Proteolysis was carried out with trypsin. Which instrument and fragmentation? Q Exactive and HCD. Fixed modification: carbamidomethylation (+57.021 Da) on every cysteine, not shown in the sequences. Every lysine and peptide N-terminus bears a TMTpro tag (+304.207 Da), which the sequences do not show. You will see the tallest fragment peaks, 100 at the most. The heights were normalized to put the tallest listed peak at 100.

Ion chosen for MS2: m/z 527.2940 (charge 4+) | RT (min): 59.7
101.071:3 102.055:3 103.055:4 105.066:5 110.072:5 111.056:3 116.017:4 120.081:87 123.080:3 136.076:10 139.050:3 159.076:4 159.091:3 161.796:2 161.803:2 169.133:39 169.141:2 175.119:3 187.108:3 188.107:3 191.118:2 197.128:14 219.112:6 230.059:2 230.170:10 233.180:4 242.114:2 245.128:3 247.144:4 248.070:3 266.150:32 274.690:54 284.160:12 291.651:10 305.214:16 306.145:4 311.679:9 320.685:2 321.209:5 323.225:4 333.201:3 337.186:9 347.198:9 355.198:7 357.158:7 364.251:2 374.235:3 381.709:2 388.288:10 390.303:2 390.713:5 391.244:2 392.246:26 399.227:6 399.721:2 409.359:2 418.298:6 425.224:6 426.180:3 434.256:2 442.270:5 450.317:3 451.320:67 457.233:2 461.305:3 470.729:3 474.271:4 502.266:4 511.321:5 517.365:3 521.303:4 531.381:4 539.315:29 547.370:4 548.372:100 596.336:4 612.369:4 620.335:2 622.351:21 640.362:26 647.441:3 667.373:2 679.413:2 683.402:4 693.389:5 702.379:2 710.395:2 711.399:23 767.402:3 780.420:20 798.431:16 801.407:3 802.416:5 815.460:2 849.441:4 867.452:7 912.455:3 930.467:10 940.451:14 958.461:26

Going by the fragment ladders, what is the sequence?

For precursor m/z 527.2940 and charge 4+: neutral mass 2105.147 Da.

For the y series, read from the C-terminus and start from water plus a proton (19.018):
y1 451.320: +432.302 = K(+304.21)
y2 548.372: +97.052 = P
y3 647.441: +99.069 = V
Gap between the last y ion and the whole peptide (MH+): 1458.71 = an unread stretch

The b ions, taken from the N-terminus, build up from a proton (1.007):
b1 392.246: +391.239 = S with the terminal +304.21
b2 539.315: +147.069 = F
b3 640.362: +101.047 = T
b4 711.399: +71.037 = A
b5 798.431: +87.032 = S
b6 958.461: +160.030 = C(+57.02)

Across the two ladders, b 958.461 to the complement of y 647.441: 501.26 = an unread stretch

So far the sequence reads SFTASC{501.26}VPK, with masses in place of the unread parts.

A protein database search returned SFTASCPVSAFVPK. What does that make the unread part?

The gap of 501.26 is PVSAF, calculated 501.259.
Whole peptide: calculated 2105.148 Da, measured 2105.147.

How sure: 99%
Ion assignments:
mz,ion
120.081,Imm-F
159.076,int(AS)
169.133,int(PV-CO)
187.108,int(VS)
191.118,int(AF-CO)
197.128,int(PV)
219.112,int(AF)
230.059,int(SC-H2O)
247.144,int(FV)
248.070,int(SC)
266.150,int(PVS-H2O)
274.690,y2++
284.160,int(PVS)
305.214,whole tag
306.145,int(SAF)
355.198,int(PVSA)
357.158,int(CPV)
364.251,a1+
392.246,b1+
451.320,y1+
502.266,int(PVSAF)
511.321,a2+
521.303,b2-H2O+
539.315,b2+
548.372,y2+
612.369,a3+
622.351,b3-H2O+
640.362,b3+
647.441,y3+
683.402,a4+
693.389,b4-H2O+
711.399,b4+
780.420,b5-H2O+
798.431,b5+
849.441,y13-NH3++
930.467,a6+
940.451,b6-H2O+
958.461,b6+